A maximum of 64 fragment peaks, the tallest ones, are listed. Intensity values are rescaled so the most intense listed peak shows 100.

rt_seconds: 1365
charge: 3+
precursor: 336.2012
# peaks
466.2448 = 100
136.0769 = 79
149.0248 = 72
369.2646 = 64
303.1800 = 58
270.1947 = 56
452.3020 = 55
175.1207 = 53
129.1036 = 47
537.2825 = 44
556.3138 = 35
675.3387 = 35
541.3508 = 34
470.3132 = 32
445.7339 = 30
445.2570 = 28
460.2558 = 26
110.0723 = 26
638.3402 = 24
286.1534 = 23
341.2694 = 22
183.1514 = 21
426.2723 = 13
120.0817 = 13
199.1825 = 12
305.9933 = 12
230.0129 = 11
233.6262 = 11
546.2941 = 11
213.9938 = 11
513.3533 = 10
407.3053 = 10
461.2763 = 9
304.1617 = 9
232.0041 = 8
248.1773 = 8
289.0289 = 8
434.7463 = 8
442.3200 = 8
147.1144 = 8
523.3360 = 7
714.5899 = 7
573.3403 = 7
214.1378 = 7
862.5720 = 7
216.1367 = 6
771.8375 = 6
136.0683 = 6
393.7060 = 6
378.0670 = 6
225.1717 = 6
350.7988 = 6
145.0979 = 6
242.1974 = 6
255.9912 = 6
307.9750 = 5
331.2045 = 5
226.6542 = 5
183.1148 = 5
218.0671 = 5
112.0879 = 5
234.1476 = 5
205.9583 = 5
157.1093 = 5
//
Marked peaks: imm. R-NH3 = 112.0879; imm. Y = 136.0769; y1-H2O = 157.1093; y1 = 175.1207; b4-H2O(2+) = 226.6542; y3(2+) = 233.6262; a2 = 242.1974; b2 = 270.1947; y2-NH3 = 286.1534; y2 = 303.1800; a3 = 341.2694; b3 = 369.2646; a4 = 442.3200; b4-H2O = 452.3020; y3 = 466.2448; b4 = 470.3132; a5 = 513.3533; b5-H2O = 523.3360; y4 = 537.2825; b5 = 541.3508
Candidate: RLVTAYQR (almost certain)
Chemical formula: C44H75N15O12; Precursor error: +9.7 ppm; Intensity explained: 53%; From protein: Chromodomain-helicase-DNA-binding protein 8 (CHD8, Q9HCK8); Residues whose order the peaks leave open: R1-L2

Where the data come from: Source organism: Homo sapiens. The proteins underwent trypsin digestion. Fragmentation type: HCD.